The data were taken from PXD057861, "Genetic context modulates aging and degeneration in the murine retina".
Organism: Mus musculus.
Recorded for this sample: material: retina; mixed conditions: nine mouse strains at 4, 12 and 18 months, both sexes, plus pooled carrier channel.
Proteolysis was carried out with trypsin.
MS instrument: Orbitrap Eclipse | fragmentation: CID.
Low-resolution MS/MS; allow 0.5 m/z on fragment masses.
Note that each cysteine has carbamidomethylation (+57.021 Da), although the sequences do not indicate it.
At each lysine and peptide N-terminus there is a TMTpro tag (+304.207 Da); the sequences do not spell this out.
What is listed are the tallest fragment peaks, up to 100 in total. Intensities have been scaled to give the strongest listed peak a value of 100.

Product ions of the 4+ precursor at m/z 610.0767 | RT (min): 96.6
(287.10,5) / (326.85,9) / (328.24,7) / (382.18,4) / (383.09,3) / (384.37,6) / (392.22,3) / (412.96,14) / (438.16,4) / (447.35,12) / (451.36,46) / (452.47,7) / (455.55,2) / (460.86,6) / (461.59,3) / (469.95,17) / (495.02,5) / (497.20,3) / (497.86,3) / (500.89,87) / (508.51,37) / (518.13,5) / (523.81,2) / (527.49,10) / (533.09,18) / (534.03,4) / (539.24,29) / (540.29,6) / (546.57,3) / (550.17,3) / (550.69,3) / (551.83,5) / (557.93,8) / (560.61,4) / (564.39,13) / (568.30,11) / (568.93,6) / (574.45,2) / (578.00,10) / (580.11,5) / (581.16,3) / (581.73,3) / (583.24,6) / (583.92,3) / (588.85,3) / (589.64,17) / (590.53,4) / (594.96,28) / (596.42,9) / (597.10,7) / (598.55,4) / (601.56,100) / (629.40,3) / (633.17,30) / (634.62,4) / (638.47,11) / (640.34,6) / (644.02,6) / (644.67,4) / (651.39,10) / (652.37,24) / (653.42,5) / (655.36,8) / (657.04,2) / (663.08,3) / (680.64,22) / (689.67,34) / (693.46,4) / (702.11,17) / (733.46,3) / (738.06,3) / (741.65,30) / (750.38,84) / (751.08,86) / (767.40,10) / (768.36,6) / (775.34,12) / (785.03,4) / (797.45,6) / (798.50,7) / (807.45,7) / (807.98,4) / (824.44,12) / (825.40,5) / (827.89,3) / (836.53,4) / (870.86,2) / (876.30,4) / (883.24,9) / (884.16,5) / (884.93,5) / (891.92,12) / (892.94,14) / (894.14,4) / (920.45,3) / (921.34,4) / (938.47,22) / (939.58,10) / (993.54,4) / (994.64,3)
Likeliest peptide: SFLDGNPTFAHQYFGK
Certainty: high, 99%
Formula: C102[13C]14H167N23[15N]4O30; Monoisotopic mass: 2436.2723 Da; Mass error: +2.2 ppm; Bonds covered: 12 of 15; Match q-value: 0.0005; Neutral mass: 2436.278 Da; Stretches of unproven order: A10-Y13
Interpreted peaks:
* 326.85 = b3++
* 392.22 = b1
* 451.36 = y1
* 452.47 = y1 isotope
* 500.89 = y10+++
* 508.51 = y2
* 539.24 = b2
* 540.29 = b2 isotope
* 578.00 = y7++
* 651.39 = y8++
* 652.37 = b3
* 653.42 = b3 isotope
* 655.36 = y3
* 702.11 = y9++
* 750.38 = y10++
* 767.40 = b4
* 768.36 = b4 isotope
* 824.44 = b5
* 825.40 = b5 isotope
* 891.92 = b13++
* 920.45 = b6-H2O
* 938.47 = b6
* 939.58 = b6 isotope